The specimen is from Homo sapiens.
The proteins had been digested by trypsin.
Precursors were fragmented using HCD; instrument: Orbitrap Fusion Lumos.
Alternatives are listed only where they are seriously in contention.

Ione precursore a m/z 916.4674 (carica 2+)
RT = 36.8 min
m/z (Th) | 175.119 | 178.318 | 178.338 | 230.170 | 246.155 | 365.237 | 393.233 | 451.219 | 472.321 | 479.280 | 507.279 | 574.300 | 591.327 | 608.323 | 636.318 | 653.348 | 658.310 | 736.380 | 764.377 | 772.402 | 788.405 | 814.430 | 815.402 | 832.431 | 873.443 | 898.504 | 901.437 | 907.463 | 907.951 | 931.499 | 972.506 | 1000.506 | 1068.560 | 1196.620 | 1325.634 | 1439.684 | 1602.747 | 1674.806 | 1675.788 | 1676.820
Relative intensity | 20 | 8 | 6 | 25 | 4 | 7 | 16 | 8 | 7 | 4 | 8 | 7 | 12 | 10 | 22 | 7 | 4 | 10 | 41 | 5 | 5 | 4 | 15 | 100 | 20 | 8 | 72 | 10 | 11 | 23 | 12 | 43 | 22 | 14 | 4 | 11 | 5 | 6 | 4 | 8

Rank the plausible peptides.
(tmt)-YNEQHVPGSPFTAR 99%

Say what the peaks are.
mz,ion
175.119,y1
230.170,whole tag
246.155,y2
365.237,a1
393.233,b1
479.280,a2
507.279,b2
574.300,y5-17
591.327,y5
608.323,a3
636.318,b3
736.380,a4
764.377,b4
815.402,y8-17
832.431,y8
873.443,a5
901.437,b5
907.463,parent-18^2+
907.951,parent-17^2+
931.499,y9
972.506,a6
1000.506,b6
1068.560,y10
1196.620,y11